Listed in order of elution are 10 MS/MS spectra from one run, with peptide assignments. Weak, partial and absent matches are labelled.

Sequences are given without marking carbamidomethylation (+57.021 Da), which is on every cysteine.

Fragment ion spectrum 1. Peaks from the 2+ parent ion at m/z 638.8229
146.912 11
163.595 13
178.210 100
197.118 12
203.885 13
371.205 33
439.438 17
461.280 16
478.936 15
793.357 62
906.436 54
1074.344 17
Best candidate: AGK[+114.0429]ITDEEATK
Estimated confidence: uncertain
Peak annotations: 793.357 y7+ | 906.436 y8+ | 371.205 b3+

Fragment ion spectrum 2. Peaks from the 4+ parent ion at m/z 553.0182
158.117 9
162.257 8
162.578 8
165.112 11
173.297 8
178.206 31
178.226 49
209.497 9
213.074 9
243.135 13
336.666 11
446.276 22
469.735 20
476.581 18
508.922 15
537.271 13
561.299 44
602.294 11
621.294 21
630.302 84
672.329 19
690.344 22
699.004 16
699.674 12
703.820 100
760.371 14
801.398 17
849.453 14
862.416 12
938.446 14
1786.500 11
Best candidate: RGQTCVVHYTGM[+15.9949]LEDGK[+114.0429]K
Estimated confidence: favoured
Next best: RGQTCVVHYTGM[+15.9949]LEDGKK[+114.0429] (outside chance)
Positional isomers that this scan does not fully resolve.
From protein: Peptidyl-prolyl cis-trans isomerase FKBP1A (FKBP1A, P62942)
Organism: Homo sapiens
Peak annotations (first sequence): 446.276 y3+ | 561.299 y4+ | 690.344 y5+ | 801.398 b7+ | 469.735 b8++ | 630.302 b11++ | 703.820 b12++ | 672.329 y5-H2O+ | 336.666 y5-H2O++ | 621.294 b11-H2O++ | 243.135 int LE

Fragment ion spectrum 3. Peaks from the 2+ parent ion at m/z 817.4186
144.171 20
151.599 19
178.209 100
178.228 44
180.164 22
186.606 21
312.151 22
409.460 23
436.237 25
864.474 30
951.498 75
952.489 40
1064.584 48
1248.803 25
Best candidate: SPEQQLSATQK[+114.0429]FR
Estimated confidence: probable
Modified residues: a diglycine remnant of ubiquitin on K11
Bond coverage: 3 of 12
From protein: Importin subunit alpha-5 (KPNA1, P52294)
Organism: Homo sapiens
Peak annotations: 864.474 y6+ | 951.498 y7+ | 1064.584 y8+

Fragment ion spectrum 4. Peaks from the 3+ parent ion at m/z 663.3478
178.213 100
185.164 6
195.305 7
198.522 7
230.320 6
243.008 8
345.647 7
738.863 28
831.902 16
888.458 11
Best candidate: VLLWGPAAVEHHK[+114.0429]TCR
Estimated confidence: uncertain
Peak annotations: 738.863 y12++ | 831.902 y13++ | 888.458 y14++ | 185.164 a2+

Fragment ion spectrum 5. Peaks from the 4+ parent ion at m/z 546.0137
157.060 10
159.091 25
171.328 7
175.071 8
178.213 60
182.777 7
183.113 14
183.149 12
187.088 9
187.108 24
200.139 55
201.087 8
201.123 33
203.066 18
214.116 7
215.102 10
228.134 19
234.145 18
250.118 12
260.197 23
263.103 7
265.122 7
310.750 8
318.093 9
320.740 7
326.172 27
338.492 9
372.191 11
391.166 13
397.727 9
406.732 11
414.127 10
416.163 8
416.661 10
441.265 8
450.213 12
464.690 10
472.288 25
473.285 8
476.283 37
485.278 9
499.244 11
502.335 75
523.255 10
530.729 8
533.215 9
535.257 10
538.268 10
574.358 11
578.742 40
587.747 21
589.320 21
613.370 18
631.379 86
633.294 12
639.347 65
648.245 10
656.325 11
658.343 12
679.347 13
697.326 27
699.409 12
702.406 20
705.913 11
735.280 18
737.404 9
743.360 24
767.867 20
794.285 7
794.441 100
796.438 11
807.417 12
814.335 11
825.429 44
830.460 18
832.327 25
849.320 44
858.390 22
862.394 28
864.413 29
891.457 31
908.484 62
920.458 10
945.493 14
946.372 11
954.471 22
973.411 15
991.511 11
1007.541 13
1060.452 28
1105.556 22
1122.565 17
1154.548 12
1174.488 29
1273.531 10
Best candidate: GGSDDSSKDPIDVNYEK[+114.0429]LK
Estimated confidence: secure
Modified residues: a diglycine remnant of ubiquitin on K17
Bond coverage: 9 of 18
From protein: Poly [ADP-ribose] polymerase 1 (PARP1, P09874)
Organism: Homo sapiens
Peak annotations: 260.197 y2+ | 502.335 y3+ | 631.379 y4+ | 794.441 y5+ | 397.727 y5++ | 908.484 y6+ | 1007.541 y7+ | 1122.565 y8+ | 849.320 b9+ | 946.372 b10+ | 1174.488 b12+ | 587.747 b12++ | 613.370 y4-H2O+ | 891.457 y6-NH3+ | 1105.556 y8-NH3+ | 658.343 y10-NH3++ | 414.127 b5-H2O+ | 416.163 b9-H2O++ | 464.690 b10-H2O++ | 578.742 b12-H2O++ | 318.093 int SDD | 326.172 int DPI

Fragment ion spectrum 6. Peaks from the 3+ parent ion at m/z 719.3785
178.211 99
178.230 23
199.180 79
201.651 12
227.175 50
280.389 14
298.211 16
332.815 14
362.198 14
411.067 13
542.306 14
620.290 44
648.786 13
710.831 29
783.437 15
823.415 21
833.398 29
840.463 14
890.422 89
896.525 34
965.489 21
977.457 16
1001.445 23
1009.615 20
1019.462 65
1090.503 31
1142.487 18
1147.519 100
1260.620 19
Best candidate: LLAK[+114.0429]VEQLGAEGNVEESQK
Estimated confidence: secure
Modified residues: a diglycine remnant of ubiquitin on K4
Bond coverage: 10 of 18
From protein: Putative RNA-binding protein Luc7-like 2 (LUC7L2, Q9Y383)
Organism: Homo sapiens
Peak annotations: 362.198 y3+ | 620.290 y5+ | 833.398 y7+ | 890.422 y8+ | 1019.462 y9+ | 1090.503 y10+ | 1147.519 y11+ | 1260.620 y12+ | 965.489 y17++ | 227.175 b2+ | 298.211 b3+ | 896.525 b7+ | 1009.615 b8+ | 1001.445 y9-H2O+ | 199.180 a2+

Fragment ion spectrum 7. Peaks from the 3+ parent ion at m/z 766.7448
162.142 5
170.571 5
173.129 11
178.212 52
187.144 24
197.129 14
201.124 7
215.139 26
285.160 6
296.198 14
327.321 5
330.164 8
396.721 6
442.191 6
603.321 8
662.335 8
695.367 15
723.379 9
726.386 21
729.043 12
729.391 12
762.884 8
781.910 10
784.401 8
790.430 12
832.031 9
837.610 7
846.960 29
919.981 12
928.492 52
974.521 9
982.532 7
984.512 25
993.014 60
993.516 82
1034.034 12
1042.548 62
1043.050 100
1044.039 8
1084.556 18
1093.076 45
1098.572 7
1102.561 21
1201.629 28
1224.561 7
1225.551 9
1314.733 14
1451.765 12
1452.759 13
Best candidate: ITVEYLQHIVEQK[+114.0429]NGKER
Estimated confidence: favoured
Next best: ITVEYLQHIVEQKNGK[+114.0429]ER (outside chance)
Positional isomers that this scan does not fully resolve.
From protein: E3 ubiquitin-protein ligase RNF213 (RNF213, Q63HN8)
Organism: Homo sapiens
Peak annotations (first sequence): 603.321 y5+ | 1102.561 y8+ | 1201.629 y9+ | 1451.765 y11+ | 726.386 y11++ | 846.960 y13++ | 928.492 y14++ | 993.014 y15++ | 1042.548 y16++ | 695.367 y16+++ | 1093.076 y17++ | 215.139 b2+ | 984.512 b8+ | 1084.556 y8-H2O+ | 781.910 y12-NH3++ | 919.981 y14-NH3++ | 1034.034 y16-NH3++ | 197.129 b2-H2O+ | 296.198 b3-H2O+ | 187.144 a2+ | 173.129 int TV-CO | 201.124 int TV | 330.164 int TVE | 993.516 y15++ isotope | 1043.050 y16++ isotope | 1452.759 y11+ isotope

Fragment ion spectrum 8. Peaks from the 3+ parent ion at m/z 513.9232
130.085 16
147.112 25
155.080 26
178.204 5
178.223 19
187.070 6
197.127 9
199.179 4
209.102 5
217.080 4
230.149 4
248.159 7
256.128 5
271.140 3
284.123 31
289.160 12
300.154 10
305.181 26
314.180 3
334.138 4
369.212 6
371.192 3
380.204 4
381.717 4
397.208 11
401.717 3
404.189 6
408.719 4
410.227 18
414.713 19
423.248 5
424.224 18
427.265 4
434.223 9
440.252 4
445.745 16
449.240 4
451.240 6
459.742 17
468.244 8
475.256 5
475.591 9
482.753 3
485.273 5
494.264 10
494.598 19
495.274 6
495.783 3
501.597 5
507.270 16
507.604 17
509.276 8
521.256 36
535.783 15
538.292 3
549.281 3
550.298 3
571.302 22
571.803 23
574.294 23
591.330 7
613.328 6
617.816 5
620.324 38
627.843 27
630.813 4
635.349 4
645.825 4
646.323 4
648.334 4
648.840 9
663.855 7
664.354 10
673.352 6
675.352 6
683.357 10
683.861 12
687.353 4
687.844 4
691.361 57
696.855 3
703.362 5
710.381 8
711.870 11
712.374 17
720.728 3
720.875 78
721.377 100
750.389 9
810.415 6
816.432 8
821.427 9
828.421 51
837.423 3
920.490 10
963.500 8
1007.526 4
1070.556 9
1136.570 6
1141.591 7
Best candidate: GSFGEVFK[+114.0429]GIDNR
Estimated confidence: probable
Modified residues: a diglycine remnant of ubiquitin on K8
Bond coverage: 5 of 12
Peak annotations: 289.160 y2+ | 404.189 y3+ | 574.294 y5+ | 816.432 y6+ | 408.719 y6++ | 963.500 y7+ | 1136.570 b10+

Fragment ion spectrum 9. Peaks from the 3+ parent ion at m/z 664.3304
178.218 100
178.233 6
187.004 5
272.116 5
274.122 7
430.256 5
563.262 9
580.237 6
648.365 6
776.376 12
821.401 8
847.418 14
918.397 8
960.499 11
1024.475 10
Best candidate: LCGTDEK[+114.0429]ILANVTEDAK
Estimated confidence: probable
Modified residues: a diglycine remnant of ubiquitin on K7
Bond coverage: 6 of 16
From protein: E3 ubiquitin-protein ligase RNF213 (RNF213, Q63HN8)
Organism: Homo sapiens
Peak annotations: 563.262 y5+ | 776.376 y7+ | 847.418 y8+ | 960.499 y9+ | 274.122 b2+ | 918.397 b7+ | 821.401 b14-NH3++

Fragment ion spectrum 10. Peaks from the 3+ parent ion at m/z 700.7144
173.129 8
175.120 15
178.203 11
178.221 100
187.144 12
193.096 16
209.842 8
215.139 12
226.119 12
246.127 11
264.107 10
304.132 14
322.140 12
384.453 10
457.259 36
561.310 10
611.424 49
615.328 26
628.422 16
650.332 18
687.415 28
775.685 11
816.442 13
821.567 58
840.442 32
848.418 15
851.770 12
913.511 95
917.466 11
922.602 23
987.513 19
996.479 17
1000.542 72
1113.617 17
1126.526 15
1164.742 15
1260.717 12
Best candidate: AK[+114.0429]LGMPQFLSPEAQSLLR
Estimated confidence: probable
Modified residues: a diglycine remnant of ubiquitin on K2
Bond coverage: 7 of 17
From protein: Ribosomal protein S6 kinase alpha-3 (RPS6KA3, P51812)
Organism: Homo sapiens
Peak annotations: 175.120 y1+ | 687.415 y6+ | 913.511 y8+ | 457.259 y8++ | 1000.542 y9+ | 1113.617 y10+ | 615.328 b5+ | 840.442 b7+ | 987.513 b8+ | 226.119 int PQ

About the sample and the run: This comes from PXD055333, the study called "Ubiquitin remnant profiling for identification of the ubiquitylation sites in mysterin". The sample was sourced from Homo sapiens. Experimental condition: strain: HEK293T; material: cells; genotype: mysterin RZ finger mutant (H4509A) overexpression; extract: K-ε-GG ubiquitin remnant peptide enrichment. Digestion enzyme: trypsin. The instrument in this experiment was Orbitrap Fusion Lumos; ions were fragmented by HCD.